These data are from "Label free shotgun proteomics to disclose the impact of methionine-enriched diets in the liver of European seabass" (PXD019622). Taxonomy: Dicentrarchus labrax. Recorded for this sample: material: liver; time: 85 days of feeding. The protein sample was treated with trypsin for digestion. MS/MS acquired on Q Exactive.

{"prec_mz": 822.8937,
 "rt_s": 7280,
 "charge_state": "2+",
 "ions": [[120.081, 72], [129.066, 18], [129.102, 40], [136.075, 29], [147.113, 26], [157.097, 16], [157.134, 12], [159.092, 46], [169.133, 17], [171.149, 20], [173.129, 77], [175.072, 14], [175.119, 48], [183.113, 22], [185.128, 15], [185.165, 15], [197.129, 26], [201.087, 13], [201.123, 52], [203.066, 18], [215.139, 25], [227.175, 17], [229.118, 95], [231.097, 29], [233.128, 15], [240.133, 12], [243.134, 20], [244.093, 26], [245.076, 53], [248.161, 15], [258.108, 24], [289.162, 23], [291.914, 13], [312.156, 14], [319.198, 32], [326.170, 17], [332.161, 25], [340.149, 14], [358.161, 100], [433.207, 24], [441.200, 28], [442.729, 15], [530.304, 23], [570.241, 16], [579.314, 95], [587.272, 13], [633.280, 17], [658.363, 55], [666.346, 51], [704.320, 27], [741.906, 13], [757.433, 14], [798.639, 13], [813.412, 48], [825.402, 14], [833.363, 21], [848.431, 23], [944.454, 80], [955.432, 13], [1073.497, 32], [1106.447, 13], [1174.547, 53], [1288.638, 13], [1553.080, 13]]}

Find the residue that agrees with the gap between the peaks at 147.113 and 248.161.
gap=101.048; residue=threonine (T); residue mass=101.048

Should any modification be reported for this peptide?
The answer is no.

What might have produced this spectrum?
1) IDELTEMFSPYATK	99%

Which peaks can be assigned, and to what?
120.081	immonium F
129.102	y1-18
136.075	immonium Y
147.113	y1
197.129	internal LT-18
201.123	a2
215.139	internal LT
229.118	b2
231.097	internal TE
243.134	internal EL
245.076	internal DE
248.161	y2
319.198	y3
332.161	internal FSP
340.149	b3-18
358.161	b3
433.207	internal PYAT
579.314	y5
666.346	y6
813.412	y7
944.454	y8
1073.497	y9
1174.547	y10